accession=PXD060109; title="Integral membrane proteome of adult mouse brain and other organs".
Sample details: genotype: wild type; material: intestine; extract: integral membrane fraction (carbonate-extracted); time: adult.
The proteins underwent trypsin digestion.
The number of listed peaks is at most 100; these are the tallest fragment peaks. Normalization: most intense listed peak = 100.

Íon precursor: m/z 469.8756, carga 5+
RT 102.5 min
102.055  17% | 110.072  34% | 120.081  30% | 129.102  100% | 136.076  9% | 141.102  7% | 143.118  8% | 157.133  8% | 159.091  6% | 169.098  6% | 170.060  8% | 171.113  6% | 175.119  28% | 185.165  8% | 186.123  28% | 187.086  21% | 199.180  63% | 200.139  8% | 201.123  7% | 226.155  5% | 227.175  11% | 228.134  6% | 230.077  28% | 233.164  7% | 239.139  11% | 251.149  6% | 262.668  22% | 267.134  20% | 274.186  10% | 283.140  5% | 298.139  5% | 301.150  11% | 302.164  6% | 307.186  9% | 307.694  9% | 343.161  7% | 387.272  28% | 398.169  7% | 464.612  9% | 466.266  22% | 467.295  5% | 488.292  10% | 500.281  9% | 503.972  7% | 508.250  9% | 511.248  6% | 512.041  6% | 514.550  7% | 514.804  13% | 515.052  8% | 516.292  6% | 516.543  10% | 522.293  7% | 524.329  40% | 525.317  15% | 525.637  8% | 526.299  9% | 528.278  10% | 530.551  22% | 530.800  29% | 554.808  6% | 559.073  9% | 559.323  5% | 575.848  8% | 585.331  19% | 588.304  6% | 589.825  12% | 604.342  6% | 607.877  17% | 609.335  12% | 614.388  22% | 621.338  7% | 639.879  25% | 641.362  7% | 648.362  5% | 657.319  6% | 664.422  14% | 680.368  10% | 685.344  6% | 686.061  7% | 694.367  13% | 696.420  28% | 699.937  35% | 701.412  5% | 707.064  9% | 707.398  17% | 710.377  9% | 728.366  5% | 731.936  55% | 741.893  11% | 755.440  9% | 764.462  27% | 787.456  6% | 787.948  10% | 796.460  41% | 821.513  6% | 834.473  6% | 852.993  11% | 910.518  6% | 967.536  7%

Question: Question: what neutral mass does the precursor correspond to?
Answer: Take the m/z, subtract 1.00728, multiply what remains by 5, and you get 2344.342 Da.

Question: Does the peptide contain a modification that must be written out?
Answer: Yes, the peptide carries oxidation on M14.

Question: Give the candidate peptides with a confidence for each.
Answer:
* IIGKDNLEALQRPM[Oxidation]LLHLVR | 0.99

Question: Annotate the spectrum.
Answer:
ion	m/z
a2	199.180
y12 2+	731.936
y13 2+	796.460
y4	524.329
y12-CH4SO 2+	699.937
imm H	110.072
y3	387.272
y1	175.119
y11 2+	696.420
y13-CH4SO 2+	764.462
y10 2+	639.879
prec-H2O 5+	466.266
y4 2+	262.668
y18 3+ isotope	707.398
y10-CH4SO 2+	607.877
imm E	102.055
y11-CH4SO 2+	664.422
b11-NH3 2+	589.825
b2	227.175
y14 2+	852.993
GKD internal	301.150
y12 3+	488.292
y13-NH3 2+	787.948
y2	274.186
y18 3+	707.064
y11 3+	464.612
y9 2+	575.848
y16 2+	967.536
DNL internal	343.161
b6	641.362
y13-H2O 2+	787.456